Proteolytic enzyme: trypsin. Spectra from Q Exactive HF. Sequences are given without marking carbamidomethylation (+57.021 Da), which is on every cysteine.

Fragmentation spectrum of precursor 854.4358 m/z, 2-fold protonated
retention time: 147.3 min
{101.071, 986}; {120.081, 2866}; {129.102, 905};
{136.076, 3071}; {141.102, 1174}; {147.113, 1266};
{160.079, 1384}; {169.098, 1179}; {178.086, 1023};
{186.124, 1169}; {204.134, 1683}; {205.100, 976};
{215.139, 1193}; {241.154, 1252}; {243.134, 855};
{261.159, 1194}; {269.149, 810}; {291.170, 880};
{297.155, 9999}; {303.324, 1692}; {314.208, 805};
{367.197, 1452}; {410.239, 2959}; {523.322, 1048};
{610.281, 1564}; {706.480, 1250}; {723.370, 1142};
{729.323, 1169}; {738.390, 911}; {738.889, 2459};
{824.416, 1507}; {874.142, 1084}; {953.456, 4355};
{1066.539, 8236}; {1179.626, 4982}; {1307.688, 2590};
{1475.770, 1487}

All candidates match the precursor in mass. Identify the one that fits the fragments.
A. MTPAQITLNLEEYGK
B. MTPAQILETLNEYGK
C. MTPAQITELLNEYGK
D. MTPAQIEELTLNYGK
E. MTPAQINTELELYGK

Option B: MTPAQILETLNEYGK. b and y ions matched: 8 for A, 12 for B, 10 for C, 8 for D and 8 for E.

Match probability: 99%
Annotated peaks: 101.071 imm. Q | 129.102 y1-18 | 136.076 imm. Y | 141.102 internal PA-28 | 147.113 y1 | 169.098 internal PA | 186.124 y2-18 | 204.134 y2 | 205.100 a2 | 215.139 internal TL | 243.134 internal LE | 297.155 internal PAQ | 367.197 y3 | 410.239 internal PAQI | 523.322 internal PAQIL | 610.281 y5 | 723.370 y6 | 738.390 y13^2 | 824.416 y7 | 953.456 y8 | 1066.539 y9 | 1179.626 y10 | 1307.688 y11 | 1475.770 y13